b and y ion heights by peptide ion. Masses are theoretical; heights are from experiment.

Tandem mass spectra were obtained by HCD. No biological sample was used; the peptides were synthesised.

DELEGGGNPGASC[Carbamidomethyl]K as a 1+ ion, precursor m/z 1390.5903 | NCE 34
245.077 : 60 "b2+"
307.143 : 80 "y2+"
358.161 : 40 "b3+"
394.175 : 110 "y3+"
465.213 : 50 "y4+"
487.203 : 30 "b4+"
522.234 : 30 "y5+"
619.287 : 1000 "y6+"
658.268 : 30 "b7+"
733.330 : 50 "y7+"
772.311 : 30 "b8+"
790.351 : 40 "y8+"
847.373 : 30 "y9+"
904.394 : 80 "y10+"
926.385 : 20 "b10+"

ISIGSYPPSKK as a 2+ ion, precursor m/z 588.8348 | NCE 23
147.113 : 110 "y1+"
201.123 : 300 "b2+"
314.207 : 20 "b3+"
371.229 : 30 "b4+"
432.235 : 30 "y8++"
459.293 : 30 "y4+"
488.777 : 1000 "y9++"
532.293 : 600 "y10++"
556.345 : 570 "y5+"
621.324 : 60 "b6+"
718.377 : 30 "b7+"
719.409 : 210 "y6+"
806.441 : 200 "y7+"
863.462 : 840 "y8+"
976.546 : 330 "y9+"
1030.557 : 30 "b10+"
1063.578 : 160 "y10+"

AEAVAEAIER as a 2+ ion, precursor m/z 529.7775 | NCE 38
175.119 : 230 "y1+"
201.087 : 1000 "b2+"
272.124 : 620 "b3+"
304.162 : 50 "y2+"
371.193 : 60 "b4+"
417.246 : 60 "y3+"
442.230 : 30 "b5+"
488.283 : 280 "y4+"
617.325 : 240 "y5+"
688.362 : 790 "y6+"
787.431 : 250 "y7+"
858.468 : 380 "y8+"

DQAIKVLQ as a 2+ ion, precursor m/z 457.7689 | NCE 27
147.076 : 460 "y1+"
244.093 : 770 "b2+"
260.160 : 130 "y2+"
315.130 : 330 "b3+"
359.229 : 30 "y3+"
400.255 : 10 "y7++"
428.214 : 80 "b4+"
487.324 : 290 "y4+"
556.309 : 10 "b5+"
600.408 : 410 "y5+"
655.377 : 140 "b6+"
671.445 : 1000 "y6+"
768.461 : 160 "b7+"

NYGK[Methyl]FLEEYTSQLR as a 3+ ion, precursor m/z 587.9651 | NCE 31
175.119 : 130 "y1+"
278.114 : 100 "b2+"
288.203 : 90 "y2+"
302.674 : 60 "y5++"
384.206 : 30 "y6++"
416.262 : 140 "y3+"
477.246 : 20 "b4+"
503.294 : 690 "y4+"
604.341 : 1000 "y5+"
624.314 : 140 "b5+"
714.380 : 20 "y11++"
737.398 : 120 "b6+"
742.891 : 930 "y12++"
767.405 : 540 "y6+"
824.422 : 250 "y13++"
866.441 : 190 "b7+"
896.447 : 320 "y7+"
995.483 : 330 "b8+"
1025.490 : 100 "y8+"
1138.574 : 60 "y9+"
1158.547 : 30 "b9+"
1285.642 : 70 "y10+"

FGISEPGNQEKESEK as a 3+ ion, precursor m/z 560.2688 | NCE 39
147.113 : 190 "y1+"
205.097 : 230 "b2+"
276.155 : 40 "y2+"
318.181 : 20 "b3+"
363.187 : 170 "y3+"
405.213 : 10 "b4+"
492.230 : 110 "y4+"
496.238 : 50 "y8++"
524.749 : 120 "y9++"
573.275 : 1000 "y10++"
620.325 : 150 "y5+"
681.313 : 20 "y12++"
749.368 : 120 "y6+"
766.365 : 50 "y14++"
877.426 : 60 "y7+"
991.469 : 70 "y8+"
1048.491 : 180 "y9+"
1059.474 : 20 "b10+"
1145.543 : 340 "y10+"
1361.618 : 20 "y12+"

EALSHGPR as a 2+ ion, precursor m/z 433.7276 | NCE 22
201.087 : 680 "b2+"
233.630 : 140 "y4++"
272.172 : 150 "y2+"
277.146 : 200 "y5++"
314.171 : 130 "b3+"
329.193 : 950 "y3+"
333.688 : 950 "y6++"
369.206 : 470 "y7++"
466.252 : 670 "y4+"
538.262 : 130 "b5+"
553.284 : 1000 "y5+"
666.368 : 640 "y6+"

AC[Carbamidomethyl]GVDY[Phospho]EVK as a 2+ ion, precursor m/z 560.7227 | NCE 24
147.113 : 50 "y1+"
232.075 : 460 "b2+"
246.181 : 50 "y2+"
289.096 : 110 "b3+"
375.224 : 10 "y3+"
388.165 : 60 "b4+"
503.192 : 20 "b5+"
525.204 : 500 "y8++"
618.253 : 60 "y4+"
733.280 : 270 "y5+"
832.349 : 100 "y6+"
875.264 : 30 "b7+"
889.370 : 1000 "y7+"
974.333 : 20 "b8+"